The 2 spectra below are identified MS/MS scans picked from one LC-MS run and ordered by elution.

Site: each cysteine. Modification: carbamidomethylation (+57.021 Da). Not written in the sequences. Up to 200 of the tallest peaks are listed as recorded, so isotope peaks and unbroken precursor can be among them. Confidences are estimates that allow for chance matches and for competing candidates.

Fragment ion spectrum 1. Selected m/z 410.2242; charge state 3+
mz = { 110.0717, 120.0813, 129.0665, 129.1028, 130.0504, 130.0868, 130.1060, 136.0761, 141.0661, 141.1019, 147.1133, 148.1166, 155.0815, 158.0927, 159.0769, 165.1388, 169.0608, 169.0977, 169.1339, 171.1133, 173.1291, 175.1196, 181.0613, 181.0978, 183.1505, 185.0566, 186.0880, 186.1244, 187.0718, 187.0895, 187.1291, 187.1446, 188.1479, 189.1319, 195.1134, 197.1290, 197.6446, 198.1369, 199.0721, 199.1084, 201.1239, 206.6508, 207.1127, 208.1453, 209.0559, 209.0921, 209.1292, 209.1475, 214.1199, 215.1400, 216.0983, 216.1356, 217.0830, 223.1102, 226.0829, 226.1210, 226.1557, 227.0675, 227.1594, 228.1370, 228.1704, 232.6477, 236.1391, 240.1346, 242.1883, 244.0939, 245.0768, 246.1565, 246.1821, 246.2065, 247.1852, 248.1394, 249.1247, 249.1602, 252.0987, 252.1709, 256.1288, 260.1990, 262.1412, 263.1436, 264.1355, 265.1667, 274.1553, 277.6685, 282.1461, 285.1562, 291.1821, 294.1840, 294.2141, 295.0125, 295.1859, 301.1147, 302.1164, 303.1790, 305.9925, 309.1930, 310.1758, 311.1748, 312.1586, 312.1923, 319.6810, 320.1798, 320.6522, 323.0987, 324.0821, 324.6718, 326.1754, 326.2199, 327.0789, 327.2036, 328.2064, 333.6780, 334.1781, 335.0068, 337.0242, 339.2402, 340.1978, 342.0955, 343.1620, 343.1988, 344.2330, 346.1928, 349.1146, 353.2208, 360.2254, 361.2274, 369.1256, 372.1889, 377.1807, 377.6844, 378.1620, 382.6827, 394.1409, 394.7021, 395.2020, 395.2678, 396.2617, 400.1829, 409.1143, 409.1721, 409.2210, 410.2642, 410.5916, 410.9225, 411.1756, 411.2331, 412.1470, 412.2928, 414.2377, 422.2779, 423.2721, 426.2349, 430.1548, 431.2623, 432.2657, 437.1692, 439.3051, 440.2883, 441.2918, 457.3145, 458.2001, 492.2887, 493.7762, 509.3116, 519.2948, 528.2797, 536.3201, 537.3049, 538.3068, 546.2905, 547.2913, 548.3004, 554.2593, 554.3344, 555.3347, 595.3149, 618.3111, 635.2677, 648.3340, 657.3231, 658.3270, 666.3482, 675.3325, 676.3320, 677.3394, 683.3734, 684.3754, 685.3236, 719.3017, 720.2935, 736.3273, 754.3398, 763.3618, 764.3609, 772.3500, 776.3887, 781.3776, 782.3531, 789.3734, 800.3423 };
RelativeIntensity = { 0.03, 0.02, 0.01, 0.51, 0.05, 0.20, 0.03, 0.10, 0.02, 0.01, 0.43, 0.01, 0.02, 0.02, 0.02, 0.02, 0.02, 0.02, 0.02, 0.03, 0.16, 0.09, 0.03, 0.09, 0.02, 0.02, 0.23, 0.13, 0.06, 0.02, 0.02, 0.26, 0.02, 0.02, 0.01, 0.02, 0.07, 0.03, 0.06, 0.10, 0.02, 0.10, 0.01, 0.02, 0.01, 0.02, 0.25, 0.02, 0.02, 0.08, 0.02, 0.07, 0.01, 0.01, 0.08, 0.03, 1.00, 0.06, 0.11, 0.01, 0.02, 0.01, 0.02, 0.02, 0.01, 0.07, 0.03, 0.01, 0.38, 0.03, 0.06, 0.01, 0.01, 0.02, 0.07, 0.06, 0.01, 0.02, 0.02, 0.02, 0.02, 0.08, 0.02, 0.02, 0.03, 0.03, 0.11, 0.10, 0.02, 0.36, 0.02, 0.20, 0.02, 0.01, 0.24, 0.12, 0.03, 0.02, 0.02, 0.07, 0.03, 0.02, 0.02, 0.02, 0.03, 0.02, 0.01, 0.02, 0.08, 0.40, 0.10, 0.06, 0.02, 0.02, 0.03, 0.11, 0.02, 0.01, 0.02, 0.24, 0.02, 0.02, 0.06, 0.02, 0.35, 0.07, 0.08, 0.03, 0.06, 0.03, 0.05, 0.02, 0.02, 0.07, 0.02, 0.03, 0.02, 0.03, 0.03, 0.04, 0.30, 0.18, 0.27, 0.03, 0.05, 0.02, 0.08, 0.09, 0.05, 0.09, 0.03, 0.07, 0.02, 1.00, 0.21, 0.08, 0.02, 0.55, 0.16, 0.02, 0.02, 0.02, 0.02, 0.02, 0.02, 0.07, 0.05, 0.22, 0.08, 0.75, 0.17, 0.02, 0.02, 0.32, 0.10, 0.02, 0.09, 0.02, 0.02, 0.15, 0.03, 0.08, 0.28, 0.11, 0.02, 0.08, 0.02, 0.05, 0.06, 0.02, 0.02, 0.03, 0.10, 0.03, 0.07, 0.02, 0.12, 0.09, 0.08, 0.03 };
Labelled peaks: 147.11 (y1 +K); 246.18 (y2 +V); 360.23 (y3 +N); 431.26 (y4 +A); 216.14 (y4++); 546.29 (y5 +D); 675.33 (y6 +E); 789.37 (y7 +N); 226.16 (b2 +KP); 327.20 (b3 +T); 440.29 (b4 +I); 554.33 (b5 +N); 277.67 (b5++); 683.37 (b6 +E); 129.10 (y1-H2O); 130.09 (y1-NH3); 228.17 (y2-H2O); 343.20 (y3-NH3); 414.24 (y4-NH3); 528.28 (y5-H2O); 657.32 (y6-H2O); 772.35 (y7-NH3); 208.15 (b2-H2O); 209.13 (b2-NH3); 309.19 (b3-H2O); 310.18 (b3-NH3); 422.28 (b4-H2O); 536.32 (b5-H2O); 537.30 (b5-NH3); 666.35 (b6-NH3); 333.68 (b6-NH3++); 781.38 (b7-NH3); 412.29 (a4); 158.09 (internal-AN-CO); 159.08 (internal-DA-CO); 171.11 (internal-PT-CO); 181.10 (internal-PT-H2O); 186.09 (internal-AN); 186.12 (internal-NV-CO); 187.07 (internal-DA); 187.14 (internal-TI-CO); 197.13 (internal-TI-H2O); 199.11 (internal-PT); 214.12 (internal-NV); 215.14 (internal-TI); 216.10 (internal-NE-CO); 217.08 (internal-ED-CO); 226.08 (internal-NE-H2O); 227.07 (internal-ED-H2O); 228.14 (internal-IN); 244.09 (internal-NE); 245.08 (internal-ED); 285.16 (internal-ANV); 294.18 (internal-PTI-H2O); 301.11 (internal-DAN); 312.19 (internal-PTI); 400.18 (internal-DANV); 426.23 (internal-PTIN); 430.15 (internal-NEDA); 130.11 (y1-H2O M+1); 148.12 (y1 M+1); 187.09 (internal-AN M+1); 187.13 (internal-NV-CO M+1); 188.15 (internal-TI-CO M+1); 227.16 (b2 M+1); 247.19 (y2 M+1); 295.19 (internal-PTI-H2O M+1); 302.12 (internal-DAN M+1); 328.21 (b3 M+1); 334.18 (b6-NH3++ M+1); 361.23 (y3 M+1); 432.27 (y4 M+1); 441.29 (b4 M+1); 538.31 (b5-NH3 M+1); 547.29 (y5 M+1); 555.33 (b5 M+1); 658.33 (y6-H2O M+1); 676.33 (y6 M+1); 677.34 (y6 M+2); 684.38 (b6 M+1)
Candidate: KPTINEDANVK - near certain, 99%
Organism: Homo sapiens
Residues the ladder does not order: K1-P2

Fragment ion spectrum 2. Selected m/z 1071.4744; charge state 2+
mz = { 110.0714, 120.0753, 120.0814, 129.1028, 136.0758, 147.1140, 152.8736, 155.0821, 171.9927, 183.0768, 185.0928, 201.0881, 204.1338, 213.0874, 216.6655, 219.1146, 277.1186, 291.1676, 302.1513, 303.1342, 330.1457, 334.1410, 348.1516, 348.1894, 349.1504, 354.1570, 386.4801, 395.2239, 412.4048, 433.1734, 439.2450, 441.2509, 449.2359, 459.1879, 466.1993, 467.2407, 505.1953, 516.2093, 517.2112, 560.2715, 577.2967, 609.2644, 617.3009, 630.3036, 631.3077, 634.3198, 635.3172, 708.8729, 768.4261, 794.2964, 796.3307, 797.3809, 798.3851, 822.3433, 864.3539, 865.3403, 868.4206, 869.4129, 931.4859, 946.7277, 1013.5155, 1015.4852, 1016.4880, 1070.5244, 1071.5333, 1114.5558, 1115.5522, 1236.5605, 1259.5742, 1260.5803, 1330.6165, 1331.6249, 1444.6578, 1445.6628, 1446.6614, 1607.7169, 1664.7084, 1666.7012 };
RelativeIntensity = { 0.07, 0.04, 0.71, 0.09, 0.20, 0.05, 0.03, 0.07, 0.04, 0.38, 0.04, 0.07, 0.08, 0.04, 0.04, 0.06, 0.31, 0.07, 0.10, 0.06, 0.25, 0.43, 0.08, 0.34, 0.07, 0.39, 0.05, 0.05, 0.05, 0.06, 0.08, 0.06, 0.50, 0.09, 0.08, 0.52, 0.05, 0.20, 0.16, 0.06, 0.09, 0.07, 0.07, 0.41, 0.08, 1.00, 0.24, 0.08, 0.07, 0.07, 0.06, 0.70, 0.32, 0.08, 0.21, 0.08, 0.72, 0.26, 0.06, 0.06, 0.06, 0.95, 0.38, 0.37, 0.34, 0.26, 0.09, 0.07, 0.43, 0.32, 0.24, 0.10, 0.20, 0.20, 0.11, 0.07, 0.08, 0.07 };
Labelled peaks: 147.11 (y1 +K); 204.13 (y2 +G); 291.17 (y3 +S); 348.19 (y4 +G); 449.24 (y5 +T); 577.30 (y6 +Q); 634.32 (y7 +G); 797.38 (y8 +Y); 868.42 (y9 +A); 1015.49 (y10 +F); 334.14 (b3 +N[+0.9840]AF); 129.10 (y1-H2O); 560.27 (y6-NH3); 219.11 (internal-AF); 349.15 (internal-YNA); 120.08 (imm(F)); 136.08 (imm(Y)); 635.32 (y7 M+1); 798.39 (y8 M+1); 1016.49 (y10 M+1)
Candidate: N[+0.9840]AFDGYNACIFAYGQTGSGK - very likely, 95%
Organism: Homo sapiens
Residues the ladder does not order: N1-F3, D4-I10

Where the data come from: Derived from Homo sapiens. Acquired with HCD fragmentation.